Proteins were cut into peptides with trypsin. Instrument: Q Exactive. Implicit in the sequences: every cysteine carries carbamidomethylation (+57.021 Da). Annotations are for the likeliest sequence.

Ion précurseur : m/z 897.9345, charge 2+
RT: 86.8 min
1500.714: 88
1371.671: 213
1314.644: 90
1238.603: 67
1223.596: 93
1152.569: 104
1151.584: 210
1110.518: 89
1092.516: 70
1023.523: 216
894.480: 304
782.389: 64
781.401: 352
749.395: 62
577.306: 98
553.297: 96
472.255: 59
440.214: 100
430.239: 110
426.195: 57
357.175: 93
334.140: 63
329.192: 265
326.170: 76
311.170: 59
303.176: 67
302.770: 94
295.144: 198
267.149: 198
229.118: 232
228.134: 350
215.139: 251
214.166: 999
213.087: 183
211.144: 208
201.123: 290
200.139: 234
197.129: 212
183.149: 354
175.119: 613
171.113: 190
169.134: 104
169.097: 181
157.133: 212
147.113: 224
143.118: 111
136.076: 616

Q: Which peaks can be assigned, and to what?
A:
175.119 → y1 +R
329.192 → y3 +PG
430.239 → y4 +T
577.306 → y5 +F
781.401 → y7 +GF
894.480 → y8 +L
1023.523 → y9 +E
1151.584 → y10 +Q
1314.644 → y11 +Y
1371.671 → y12 +G
1500.714 → y13 +E
295.144 → b2 +FF
267.149 → a2
334.140 → internal FEG
136.076 → Y immonium

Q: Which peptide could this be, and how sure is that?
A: FFEGYQELGFFTPGR - secure, 99%

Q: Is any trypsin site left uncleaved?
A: No site was missed.

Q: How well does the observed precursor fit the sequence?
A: m/z calculated: 897.9279. Resulting error: +7.3 ppm.